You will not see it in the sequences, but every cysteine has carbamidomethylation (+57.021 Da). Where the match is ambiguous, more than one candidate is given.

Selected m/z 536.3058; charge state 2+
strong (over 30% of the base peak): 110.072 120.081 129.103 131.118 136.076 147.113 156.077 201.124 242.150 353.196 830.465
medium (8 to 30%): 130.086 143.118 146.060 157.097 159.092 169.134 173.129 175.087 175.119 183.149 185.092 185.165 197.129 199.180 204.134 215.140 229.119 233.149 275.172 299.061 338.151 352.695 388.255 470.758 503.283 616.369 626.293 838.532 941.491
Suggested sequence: LQDVLDLAGK, confident, 99%
Modified residues: none | Elemental formula: C47H82N12O16 | Theoretical neutral mass: 1070.5972 Da | Matched intensity: 33% | Protein: Microtubule-actin cross-linking factor 1 isoform X1 (macf1a, A0AB32T8N6) | Protein positions: 6804-6813 | Taxon: Danio rerio
Peak annotations:
y(1)-H2O: 129.103
y(1)-NH3: 130.086
y(1): 147.113
y(2): 204.134
b(2): 242.150
y(3): 275.172
y(4): 388.255
y(9)-H2O^2: 470.758
y(5): 503.283
y(6): 616.369
y(8): 830.465
y(9)-NH3: 941.491

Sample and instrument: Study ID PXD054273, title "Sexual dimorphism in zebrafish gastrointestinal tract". Source species: Danio rerio. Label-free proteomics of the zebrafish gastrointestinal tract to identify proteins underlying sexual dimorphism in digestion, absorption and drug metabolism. Recorded for this sample: material: gastrointestinal tract. The proteins underwent trypsin digestion. Instrument: Q Exactive HF, HCD.